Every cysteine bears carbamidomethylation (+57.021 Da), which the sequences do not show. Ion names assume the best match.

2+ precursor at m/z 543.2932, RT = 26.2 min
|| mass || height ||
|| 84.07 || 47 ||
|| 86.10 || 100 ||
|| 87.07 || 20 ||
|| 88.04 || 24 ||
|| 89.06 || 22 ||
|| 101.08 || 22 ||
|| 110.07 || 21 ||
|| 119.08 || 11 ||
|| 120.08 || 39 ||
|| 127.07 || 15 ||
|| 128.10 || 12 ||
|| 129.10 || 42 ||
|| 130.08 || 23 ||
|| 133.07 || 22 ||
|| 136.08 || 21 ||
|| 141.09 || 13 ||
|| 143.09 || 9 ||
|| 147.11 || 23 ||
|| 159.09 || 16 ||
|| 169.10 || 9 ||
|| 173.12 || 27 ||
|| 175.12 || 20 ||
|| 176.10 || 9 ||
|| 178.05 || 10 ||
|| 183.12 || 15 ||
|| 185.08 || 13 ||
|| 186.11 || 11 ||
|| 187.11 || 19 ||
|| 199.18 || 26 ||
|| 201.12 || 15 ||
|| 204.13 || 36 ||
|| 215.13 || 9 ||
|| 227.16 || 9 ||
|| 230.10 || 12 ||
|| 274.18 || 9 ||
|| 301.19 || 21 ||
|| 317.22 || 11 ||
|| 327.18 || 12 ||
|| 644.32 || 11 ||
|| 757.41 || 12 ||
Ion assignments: 147.11 -> y1; 301.19 -> y3; 644.32 -> y6; 757.41 -> y7; 201.12 -> b2; 86.10 -> immonium L/I; 88.04 -> immonium D
Top candidate: VTQLDLDGPK [99%]
Formula: C47H80N12O17; Monoisotopic mass: 1084.5764 Da; Bond coverage: 5 of 9; Taxon: Mus musculus

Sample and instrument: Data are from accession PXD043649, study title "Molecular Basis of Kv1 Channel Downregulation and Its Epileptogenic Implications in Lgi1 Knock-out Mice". The material is from Mus musculus. Conditions of this sample: extract: anti-Kv1.2 immunoprecipitate (CHAPS-solubilised). Digestion: trypsin. Tandem mass spectra were obtained on Q Exactive.